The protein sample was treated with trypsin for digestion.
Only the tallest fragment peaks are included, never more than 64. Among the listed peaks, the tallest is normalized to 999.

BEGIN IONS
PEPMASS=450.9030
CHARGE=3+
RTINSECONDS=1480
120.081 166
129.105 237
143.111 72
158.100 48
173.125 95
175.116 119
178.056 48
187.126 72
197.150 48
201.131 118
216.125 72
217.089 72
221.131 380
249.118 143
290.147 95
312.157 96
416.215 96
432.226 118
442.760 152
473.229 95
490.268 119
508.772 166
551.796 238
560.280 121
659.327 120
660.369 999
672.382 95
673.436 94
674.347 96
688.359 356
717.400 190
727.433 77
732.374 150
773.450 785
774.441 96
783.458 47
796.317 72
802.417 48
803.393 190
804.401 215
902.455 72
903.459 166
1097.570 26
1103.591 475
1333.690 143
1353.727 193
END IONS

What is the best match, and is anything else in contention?
TFSLVDKEQQR
Est. probability: 0.99
Other contenders: none close

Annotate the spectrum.
175.12 is y(1), 216.13 is y(3) 2+, 560.28 is y(4), 688.36 is y(5), 803.39 is y(6), 902.46 is y(7), 551.80 is y(9) 2+, 249.12 is b(2), 903.46 is b(8)-NH3, 221.13 is a(2), 120.08 is imm(F)

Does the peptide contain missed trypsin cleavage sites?
Yes: after K7 (1 in all).

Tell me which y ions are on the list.
y1, y3, y4, y5, y6, y7 and y9.

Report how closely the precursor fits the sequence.
The calculated m/z comes out at 450.9053, for an error of -5.0 ppm.

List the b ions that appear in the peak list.
b2.